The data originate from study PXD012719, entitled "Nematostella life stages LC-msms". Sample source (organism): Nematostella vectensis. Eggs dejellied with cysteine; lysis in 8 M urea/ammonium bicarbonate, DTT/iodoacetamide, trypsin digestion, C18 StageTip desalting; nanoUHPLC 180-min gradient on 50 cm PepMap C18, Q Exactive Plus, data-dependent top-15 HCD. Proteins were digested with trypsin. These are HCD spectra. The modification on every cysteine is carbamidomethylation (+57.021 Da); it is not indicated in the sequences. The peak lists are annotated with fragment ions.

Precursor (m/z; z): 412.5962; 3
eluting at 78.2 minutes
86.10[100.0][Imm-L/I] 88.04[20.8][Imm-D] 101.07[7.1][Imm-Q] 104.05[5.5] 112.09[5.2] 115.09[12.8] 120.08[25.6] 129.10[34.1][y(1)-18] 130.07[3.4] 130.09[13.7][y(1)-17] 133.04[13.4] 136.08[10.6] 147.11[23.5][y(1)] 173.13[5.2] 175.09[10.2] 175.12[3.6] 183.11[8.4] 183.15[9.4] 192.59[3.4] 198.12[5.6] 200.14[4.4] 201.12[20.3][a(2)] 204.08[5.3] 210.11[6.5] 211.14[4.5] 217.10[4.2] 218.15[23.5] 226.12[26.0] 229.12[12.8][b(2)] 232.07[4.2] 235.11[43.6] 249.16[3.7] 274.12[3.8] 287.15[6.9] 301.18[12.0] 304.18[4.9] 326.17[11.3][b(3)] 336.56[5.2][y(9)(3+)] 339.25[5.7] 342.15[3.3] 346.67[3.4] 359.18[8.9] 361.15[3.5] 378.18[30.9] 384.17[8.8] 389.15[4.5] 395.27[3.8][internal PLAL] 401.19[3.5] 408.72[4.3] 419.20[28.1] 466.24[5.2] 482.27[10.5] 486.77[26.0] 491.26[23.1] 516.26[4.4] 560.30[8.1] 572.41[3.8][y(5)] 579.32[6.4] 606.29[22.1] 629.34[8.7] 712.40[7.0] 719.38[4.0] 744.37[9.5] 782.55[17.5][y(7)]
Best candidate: IDPQPLALLKK
Confidence: confident, 99%
Competing matches: n/a
Modified residues: none; Molecular formula: C58H102N14O15; Calculated mass: 1234.7649 Da; Precursor error: +1.5 ppm; Matched intensity: 35%; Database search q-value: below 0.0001